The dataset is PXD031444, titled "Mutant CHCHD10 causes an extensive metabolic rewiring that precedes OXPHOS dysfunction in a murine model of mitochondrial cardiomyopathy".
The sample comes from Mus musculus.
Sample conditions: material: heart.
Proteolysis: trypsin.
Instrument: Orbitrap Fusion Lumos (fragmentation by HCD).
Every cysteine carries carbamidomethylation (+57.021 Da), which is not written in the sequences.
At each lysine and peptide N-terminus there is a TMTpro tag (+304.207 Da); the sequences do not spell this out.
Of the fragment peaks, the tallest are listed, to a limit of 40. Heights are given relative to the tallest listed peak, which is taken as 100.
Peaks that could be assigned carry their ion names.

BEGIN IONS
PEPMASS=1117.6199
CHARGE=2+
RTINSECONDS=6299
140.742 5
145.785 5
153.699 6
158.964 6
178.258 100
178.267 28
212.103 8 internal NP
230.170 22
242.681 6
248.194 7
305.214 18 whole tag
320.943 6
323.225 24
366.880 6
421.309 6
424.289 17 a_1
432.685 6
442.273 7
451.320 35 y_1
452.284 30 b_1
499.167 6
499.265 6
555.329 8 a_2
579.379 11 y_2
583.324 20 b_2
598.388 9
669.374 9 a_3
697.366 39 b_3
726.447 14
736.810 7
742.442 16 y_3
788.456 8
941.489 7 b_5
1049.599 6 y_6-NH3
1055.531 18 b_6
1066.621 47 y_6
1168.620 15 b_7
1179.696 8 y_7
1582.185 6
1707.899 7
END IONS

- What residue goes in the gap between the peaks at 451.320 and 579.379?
  The difference is 128.059, which corresponds to glutamine (Q), residue mass 128.059.

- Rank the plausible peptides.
  1. FMNPFNLPNLYQK (99%)